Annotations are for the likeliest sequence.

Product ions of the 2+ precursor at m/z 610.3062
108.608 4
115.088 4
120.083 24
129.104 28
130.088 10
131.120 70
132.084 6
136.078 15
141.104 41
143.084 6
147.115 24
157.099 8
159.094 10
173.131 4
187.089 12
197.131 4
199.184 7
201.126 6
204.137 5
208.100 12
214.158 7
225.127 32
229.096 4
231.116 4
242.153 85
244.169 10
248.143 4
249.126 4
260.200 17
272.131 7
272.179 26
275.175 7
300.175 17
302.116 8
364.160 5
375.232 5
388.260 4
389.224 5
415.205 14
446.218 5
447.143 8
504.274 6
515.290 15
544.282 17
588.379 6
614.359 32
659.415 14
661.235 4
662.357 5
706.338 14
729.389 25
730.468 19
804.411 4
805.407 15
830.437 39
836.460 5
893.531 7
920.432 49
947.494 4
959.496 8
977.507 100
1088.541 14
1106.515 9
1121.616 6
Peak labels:
ion	m/z
y1-18	129.104
y1-17	130.088
y1	147.115
immonium W	159.094
y2	260.200
a2	272.179
b2	300.175
y3	375.232
b3	415.205
internal-SDED	447.143
y4	504.274
y6	706.338
y7	805.407
y8	920.432
y9	1106.515
What it could be:
1. LWDVSDEDLK - 99%
Mods: none
Elemental formula: C54H82N12O20
Calculated monoisotopic mass: 1218.5768 Da
Cleavages seen: 8 of 9
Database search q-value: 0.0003
Source protein: 3'-5' exoribonuclease YhaM (yhaM, A0A1D2JT56)
Observed mass: 1218.598 Da

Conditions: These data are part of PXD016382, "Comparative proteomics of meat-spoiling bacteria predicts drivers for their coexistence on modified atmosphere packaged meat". Sample conditions: material: bacterial cells; medium: meat simulation medium; time: exponential growth phase. Digestion of the proteins employed trypsin. Run on Q Exactive HF-X, fragmented with HCD.